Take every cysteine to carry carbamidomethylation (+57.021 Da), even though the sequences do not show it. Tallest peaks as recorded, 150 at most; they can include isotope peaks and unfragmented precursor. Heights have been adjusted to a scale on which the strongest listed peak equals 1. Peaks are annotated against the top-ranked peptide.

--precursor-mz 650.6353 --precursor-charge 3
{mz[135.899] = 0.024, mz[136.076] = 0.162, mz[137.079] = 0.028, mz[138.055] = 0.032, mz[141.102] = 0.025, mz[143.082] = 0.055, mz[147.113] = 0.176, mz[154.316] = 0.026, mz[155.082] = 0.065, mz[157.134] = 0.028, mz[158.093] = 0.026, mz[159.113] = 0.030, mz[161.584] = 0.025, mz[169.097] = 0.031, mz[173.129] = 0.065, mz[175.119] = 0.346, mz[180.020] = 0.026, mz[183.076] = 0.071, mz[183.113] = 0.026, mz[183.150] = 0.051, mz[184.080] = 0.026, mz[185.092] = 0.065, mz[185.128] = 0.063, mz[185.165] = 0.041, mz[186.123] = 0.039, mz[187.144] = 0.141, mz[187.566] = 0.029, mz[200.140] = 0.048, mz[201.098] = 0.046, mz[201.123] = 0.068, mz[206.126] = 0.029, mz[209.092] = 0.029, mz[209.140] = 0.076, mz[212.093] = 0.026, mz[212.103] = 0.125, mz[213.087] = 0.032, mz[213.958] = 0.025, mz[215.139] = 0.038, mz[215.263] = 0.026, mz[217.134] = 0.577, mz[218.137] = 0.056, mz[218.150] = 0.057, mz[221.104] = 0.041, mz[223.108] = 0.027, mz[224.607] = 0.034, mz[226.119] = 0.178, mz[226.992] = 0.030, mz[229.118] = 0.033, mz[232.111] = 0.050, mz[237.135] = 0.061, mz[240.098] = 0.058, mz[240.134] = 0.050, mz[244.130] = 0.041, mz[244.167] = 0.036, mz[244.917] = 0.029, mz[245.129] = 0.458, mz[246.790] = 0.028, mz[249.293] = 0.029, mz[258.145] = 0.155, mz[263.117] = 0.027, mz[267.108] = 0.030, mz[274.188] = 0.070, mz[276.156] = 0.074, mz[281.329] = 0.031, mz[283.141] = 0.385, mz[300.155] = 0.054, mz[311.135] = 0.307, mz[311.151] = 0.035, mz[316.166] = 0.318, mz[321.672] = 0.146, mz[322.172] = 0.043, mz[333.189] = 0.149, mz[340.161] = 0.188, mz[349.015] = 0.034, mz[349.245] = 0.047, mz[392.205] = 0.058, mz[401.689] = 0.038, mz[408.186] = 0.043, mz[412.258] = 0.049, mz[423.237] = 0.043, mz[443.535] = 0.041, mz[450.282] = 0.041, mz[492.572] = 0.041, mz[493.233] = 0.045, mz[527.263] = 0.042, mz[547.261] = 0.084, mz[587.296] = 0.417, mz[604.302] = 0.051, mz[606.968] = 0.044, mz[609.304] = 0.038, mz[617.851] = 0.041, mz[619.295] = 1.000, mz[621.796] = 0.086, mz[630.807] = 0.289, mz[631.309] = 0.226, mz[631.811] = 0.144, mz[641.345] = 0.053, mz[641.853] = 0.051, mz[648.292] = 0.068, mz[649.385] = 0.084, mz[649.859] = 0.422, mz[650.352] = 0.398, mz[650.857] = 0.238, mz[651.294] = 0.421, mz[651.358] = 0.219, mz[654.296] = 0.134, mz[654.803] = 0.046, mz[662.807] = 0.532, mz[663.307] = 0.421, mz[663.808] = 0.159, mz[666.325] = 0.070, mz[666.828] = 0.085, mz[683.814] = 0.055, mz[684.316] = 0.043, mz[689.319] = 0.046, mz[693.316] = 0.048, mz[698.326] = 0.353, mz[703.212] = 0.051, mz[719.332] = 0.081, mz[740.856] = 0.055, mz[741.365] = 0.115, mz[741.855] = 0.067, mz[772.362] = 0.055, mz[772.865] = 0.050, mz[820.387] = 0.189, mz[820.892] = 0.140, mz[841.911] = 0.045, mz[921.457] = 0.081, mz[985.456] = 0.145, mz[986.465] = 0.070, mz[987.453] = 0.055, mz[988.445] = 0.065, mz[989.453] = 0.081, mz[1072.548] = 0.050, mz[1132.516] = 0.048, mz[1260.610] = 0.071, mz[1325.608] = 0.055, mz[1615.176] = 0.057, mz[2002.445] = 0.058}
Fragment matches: y1 147.11, y2 276.16, y5 604.30, y6 741.37, y8 985.46, y8++ 493.23, y12++ 662.81, y13++ 698.33, y15++ 820.39, b2 183.08, b3 240.10, b4 311.14, b5 408.19, y2-H2O 258.15, y8-CH4SO 921.46, y12-CH4SO 1260.61, y12-CH4SO++ 630.81, y12-NH3++ 654.30, y13-CH4SO++ 666.33, y13-H2O++ 689.32, a2 155.08, a3 212.10, a4 283.14, GAP internal 226.12, APF internal 316.17, PGAN internal 340.16, y12-CH4SO++ isotope 631.31, y12-CH4SO++ 2nd isotope 631.81, y12-NH3++ isotope 654.80, y12++ isotope 663.31, y12++ 2nd isotope 663.81, y13-CH4SO++ isotope 666.83, y15++ isotope 820.89, y8 isotope 986.47
Call: (pyro)-QAGAPFAPGANPM(ox)HGRDEK [99%]
Formula: C83H124N26O27S | Theoretical neutral mass: 1948.8850 Da | Backbone bonds with an ion: 11 of 18 | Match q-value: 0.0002 | Species: Aliivibrio salmonicida | Precursor neutral mass: 1948.884 Da

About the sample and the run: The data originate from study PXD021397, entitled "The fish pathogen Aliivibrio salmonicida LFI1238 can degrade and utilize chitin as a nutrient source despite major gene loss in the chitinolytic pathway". The sample derives from Aliivibrio salmonicida LFI1238. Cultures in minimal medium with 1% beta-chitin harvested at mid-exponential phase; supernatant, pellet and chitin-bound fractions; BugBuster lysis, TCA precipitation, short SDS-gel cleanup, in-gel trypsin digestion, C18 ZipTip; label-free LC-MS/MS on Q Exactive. Conditions of this sample: strain: LFI1238; medium: minimal medium with 1% beta-chitin as sole carbon source; time: mid-exponential phase. The protease here was trypsin. Setup: Q Exactive, HCD.